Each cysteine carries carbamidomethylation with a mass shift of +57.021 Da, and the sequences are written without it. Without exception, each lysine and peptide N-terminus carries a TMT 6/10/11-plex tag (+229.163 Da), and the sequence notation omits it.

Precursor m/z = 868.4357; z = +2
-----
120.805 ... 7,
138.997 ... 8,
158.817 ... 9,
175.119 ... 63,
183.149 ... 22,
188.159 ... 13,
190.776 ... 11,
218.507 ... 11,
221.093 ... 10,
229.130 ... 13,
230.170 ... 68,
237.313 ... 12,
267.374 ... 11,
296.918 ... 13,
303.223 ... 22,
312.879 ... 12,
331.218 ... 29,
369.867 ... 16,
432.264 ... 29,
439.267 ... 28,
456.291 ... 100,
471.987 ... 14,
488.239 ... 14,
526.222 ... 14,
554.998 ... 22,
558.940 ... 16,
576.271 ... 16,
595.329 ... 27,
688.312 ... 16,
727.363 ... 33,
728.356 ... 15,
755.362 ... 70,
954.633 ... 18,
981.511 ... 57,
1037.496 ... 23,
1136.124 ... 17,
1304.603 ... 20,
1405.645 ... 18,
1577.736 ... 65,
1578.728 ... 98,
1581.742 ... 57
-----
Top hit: TTYCPANNEPIAR, probability 0.99
PTMs: only the fixed ones; Formula: C71[13C]4H119N20[15N]O24S; Theoretical neutral mass: 1734.8562 Da; Precursor error: +0.4 ppm; Share of listed intensity explained: 54%; Bonds covered: 7 of 12; From protein: Alpha-aminoadipic semialdehyde dehydrogenase (ALDH7A1, P49419); Taxon: Homo sapiens; Peptide ends: one end was not made by the enzyme; Residues the ladder does not order: P5-N7, N8-E9, P10-A12
Peak labels:
m/z 175.119: y1
m/z 456.291: y4
m/z 981.511: y9
m/z 1304.603: y11
m/z 1405.645: y12
m/z 331.218: b1
m/z 432.264: b2
m/z 595.329: b3
m/z 755.362: b4
m/z 1037.496: b7
m/z 229.130: y2-NH3
m/z 439.267: y4-NH3
m/z 303.223: a1
m/z 727.363: a4
m/z 526.222: internal PANNE
m/z 230.170: intact tag

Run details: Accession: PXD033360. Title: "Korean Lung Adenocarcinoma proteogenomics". Organism: Homo sapiens. Conditions of this sample: material: lung tissue; clinical group: never-smoker lung adenocarcinoma without EGFR or ALK alteration; extract: tryptic peptides, high-pH reversed-phase fraction, global proteome; fraction: 3. Digestion enzyme: trypsin. For these measurements the instrument was Q Exactive and fragmentation was done by HCD.